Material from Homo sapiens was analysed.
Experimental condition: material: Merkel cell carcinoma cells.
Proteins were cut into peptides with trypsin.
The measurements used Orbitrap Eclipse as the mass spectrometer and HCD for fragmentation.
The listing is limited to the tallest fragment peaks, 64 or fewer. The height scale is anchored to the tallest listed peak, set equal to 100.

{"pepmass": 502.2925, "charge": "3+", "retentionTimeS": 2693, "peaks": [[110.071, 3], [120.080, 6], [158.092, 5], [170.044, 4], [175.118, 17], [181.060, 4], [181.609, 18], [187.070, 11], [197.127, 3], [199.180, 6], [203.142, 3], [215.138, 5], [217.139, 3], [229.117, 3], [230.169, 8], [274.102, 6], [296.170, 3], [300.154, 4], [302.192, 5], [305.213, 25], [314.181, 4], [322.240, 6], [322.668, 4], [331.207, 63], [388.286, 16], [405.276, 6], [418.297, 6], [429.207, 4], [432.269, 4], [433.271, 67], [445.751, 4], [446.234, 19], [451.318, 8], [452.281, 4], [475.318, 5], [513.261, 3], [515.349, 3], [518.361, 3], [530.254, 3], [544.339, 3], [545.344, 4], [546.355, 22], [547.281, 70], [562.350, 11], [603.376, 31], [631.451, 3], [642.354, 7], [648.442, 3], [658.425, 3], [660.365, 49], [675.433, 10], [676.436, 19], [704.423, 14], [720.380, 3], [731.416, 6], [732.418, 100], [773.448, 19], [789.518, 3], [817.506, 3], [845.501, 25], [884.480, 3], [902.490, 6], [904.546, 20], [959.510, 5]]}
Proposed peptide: (+304.21)-QLGELLTDGVR
Posterior probability: 99%
PTMs: a TMTpro tag on the N-terminus | Elemental formula: C59[13C]7H114N16[15N]2O21 | Intensity explained: 74% | Bond coverage: 9 of 10 | Organism: Homo sapiens | Neutral mass: 1503.856 Da | Residues whose order the peaks leave open: G9-V10
Assignments: 158.092 = y1-17, 175.118 = y1, 187.070 = int. GE, 197.127 = int. LT-18, 215.138 = int. LT, 274.102 = int. TDG, 300.154 = int. LGE, 305.213 = whole tag, 314.181 = y3-17, 331.207 = y3, 405.276 = a1, 429.207 = y4-17, 433.271 = b1, 446.234 = y4, 518.361 = a2, 530.254 = y5-17, 546.355 = b2, 547.281 = y5, 603.376 = b3, 642.354 = y6-18, 660.365 = y6, 704.423 = a4, 732.418 = b4, 773.448 = y7, 817.506 = a5, 845.501 = b5, 884.480 = y8-18, 902.490 = y8, 959.510 = y9